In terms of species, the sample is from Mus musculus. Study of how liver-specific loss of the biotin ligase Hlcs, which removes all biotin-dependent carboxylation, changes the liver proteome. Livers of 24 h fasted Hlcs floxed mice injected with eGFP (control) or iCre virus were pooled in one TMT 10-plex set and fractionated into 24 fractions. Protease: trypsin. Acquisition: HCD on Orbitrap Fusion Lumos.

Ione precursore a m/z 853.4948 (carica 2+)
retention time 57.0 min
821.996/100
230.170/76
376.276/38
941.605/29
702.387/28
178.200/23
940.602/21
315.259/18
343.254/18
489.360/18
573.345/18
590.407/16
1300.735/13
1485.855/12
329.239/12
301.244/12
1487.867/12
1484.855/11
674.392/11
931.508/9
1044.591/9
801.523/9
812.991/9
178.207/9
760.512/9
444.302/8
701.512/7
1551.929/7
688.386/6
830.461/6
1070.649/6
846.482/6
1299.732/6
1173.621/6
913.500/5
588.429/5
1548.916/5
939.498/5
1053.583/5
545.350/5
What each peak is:
376.276,y1 +K(+229.16)
489.360,y2 +L
590.407,y3 +T
760.512,y5 +GI
343.254,b1 +(+229.16)-I
444.302,b2 +T
573.345,b3 +E
702.387,b4 +E
940.602,y7-CH4SO
1299.732,y10-CH4SO
939.498,b7-CH4SO
315.259,a1
545.350,a3
674.392,a4
230.170,whole tag
Top hit: (+229.16)-ITEEPM(+15.99)GITLK(+229.16) [0.99]
Theoretical neutral mass: 1704.9738 Da | Share of listed intensity explained: 47% | Bonds covered: 8 of 10 | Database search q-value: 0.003 | Protein: 55 kDa erythrocyte membrane protein (Mpp1, P70290) | Position in protein: 77-87 | Protein's organism: Mus musculus | Precursor neutral mass: 1704.975 Da